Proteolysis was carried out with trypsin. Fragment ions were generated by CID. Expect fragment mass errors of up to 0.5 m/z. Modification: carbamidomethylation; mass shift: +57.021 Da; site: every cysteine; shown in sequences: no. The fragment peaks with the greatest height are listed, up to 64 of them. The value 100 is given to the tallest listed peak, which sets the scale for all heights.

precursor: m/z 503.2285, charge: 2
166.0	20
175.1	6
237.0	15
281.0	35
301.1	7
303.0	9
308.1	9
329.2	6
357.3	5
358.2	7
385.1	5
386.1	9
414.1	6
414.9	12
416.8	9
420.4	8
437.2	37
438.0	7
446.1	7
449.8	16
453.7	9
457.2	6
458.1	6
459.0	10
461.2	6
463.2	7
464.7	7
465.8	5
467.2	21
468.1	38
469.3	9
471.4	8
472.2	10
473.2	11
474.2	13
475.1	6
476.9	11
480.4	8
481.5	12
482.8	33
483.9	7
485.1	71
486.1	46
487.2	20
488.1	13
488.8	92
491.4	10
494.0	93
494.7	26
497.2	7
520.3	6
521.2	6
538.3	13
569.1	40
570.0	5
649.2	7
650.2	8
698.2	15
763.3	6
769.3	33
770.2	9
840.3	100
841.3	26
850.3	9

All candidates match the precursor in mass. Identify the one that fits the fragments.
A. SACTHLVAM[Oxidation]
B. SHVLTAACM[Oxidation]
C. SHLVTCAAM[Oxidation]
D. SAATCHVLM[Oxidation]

SHLVTCAAM[Oxidation], option C. Count of matched b and y ions: 6 for A, 7 for B, 12 for C and 4 for D.

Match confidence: 98%
Ion assignments:
* 166.0 = y1
* 237.0 = y2
* 308.1 = y3
* 437.2 = b4
* 438.0 = b4 isotope
* 468.1 = y4
* 469.3 = y4 isotope
* 494.0 = parent-H2O 2+
* 520.3 = b5-H2O
* 538.3 = b5
* 569.1 = y5
* 570.0 = y5 isotope
* 650.2 = y6-H2O
* 698.2 = b6
* 763.3 = y7-H2O
* 769.3 = b7
* 770.2 = b7 isotope
* 840.3 = b8
* 841.3 = b8 isotope